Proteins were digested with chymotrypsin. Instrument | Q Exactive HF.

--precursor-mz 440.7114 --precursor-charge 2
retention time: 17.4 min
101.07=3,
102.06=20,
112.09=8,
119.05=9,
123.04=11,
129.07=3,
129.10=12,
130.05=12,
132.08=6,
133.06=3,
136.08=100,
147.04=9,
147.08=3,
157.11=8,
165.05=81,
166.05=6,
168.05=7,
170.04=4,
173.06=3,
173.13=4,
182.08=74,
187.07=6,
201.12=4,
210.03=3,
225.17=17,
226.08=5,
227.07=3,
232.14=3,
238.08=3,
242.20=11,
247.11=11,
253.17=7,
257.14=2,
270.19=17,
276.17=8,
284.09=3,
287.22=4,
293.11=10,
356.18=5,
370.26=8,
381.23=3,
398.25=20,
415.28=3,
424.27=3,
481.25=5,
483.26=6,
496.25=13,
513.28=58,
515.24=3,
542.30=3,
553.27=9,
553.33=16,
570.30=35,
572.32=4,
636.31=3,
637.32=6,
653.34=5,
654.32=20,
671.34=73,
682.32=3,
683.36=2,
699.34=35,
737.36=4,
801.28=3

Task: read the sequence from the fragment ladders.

The precursor appears at m/z 440.7114 with charge 2+; its neutral mass is 879.408 Da.

b ladder, read from the N-terminal end, beginning with a proton (1.007):
b2 270.19: +269.18 = possibly L/I + R (order not shown)
b3 398.25: +128.06 = Q
b4 513.28: +115.03 = D
b5 570.30: +57.02 = G
b6 699.34: +129.04 = E
Delta mass, final b ion to full peptide (MH+ minus water): 163.06 = Y

What the steps support is [gap 269.18]QDGEY; they leave the rest open.

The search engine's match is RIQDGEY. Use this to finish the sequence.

269.18: RI, 269.185 by calculation
Total: 879.409 Da calculated, 879.408 Da from the precursor.

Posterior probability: 99%
Peak identities: 182.08 (y1 +Y), 270.19 (b2 +RI), 398.25 (b3 +Q), 513.28 (b4 +D), 257.14 (b4²⁺), 570.30 (b5 +G), 699.34 (b6 +E), 293.11 (y2-H2O), 253.17 (b2-NH3), 381.23 (b3-NH3), 496.25 (b4-NH3), 553.27 (b5-NH3), 682.32 (b6-NH3), 242.20 (a2), 370.26 (a3), 542.30 (a5), 671.34 (a6), 173.06 (internal DG), 187.07 (internal GE), 101.07 (imm Q), 102.06 (imm E), 112.09 (imm R-NH3), 136.08 (imm Y)